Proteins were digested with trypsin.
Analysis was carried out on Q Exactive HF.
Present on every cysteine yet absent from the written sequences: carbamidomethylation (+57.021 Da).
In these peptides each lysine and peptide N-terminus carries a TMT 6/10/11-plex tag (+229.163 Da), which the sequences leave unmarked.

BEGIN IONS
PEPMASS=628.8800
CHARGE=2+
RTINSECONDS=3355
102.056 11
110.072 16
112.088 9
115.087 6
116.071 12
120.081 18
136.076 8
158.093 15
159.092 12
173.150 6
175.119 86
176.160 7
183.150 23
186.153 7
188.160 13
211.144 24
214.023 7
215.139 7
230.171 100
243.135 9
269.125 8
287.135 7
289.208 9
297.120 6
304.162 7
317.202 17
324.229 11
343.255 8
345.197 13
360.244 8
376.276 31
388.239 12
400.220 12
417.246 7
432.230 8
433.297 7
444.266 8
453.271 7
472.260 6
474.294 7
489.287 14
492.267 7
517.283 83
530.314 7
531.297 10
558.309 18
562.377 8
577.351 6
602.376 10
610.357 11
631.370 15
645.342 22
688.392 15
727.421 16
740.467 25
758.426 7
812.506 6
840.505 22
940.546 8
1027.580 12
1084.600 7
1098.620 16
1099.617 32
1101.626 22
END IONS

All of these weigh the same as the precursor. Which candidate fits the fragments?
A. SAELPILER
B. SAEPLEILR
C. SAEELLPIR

A fits best. Match counts for b and y ions: 10 for A, 7 for B and 6 for C.

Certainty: 99%
Fragment annotation: 175.119 is y1+, 304.162 is y2+, 417.246 is y3+, 740.467 is y6+, 940.546 is y8+, 317.202 is b1+, 388.239 is b2+, 517.283 is b3+, 727.421 is b5+, 840.505 is b6+, 158.093 is y1-NH3+, 287.135 is y2-NH3+, 400.220 is y3-NH3+, 610.357 is y5-NH3+, 289.208 is a1+, 360.244 is a2+, 489.287 is a3+, 812.506 is a6+, 324.229 is LPI internal, 453.271 is ELPI internal, 102.056 is imm E, 112.088 is imm R-NH3, 230.171 is whole tag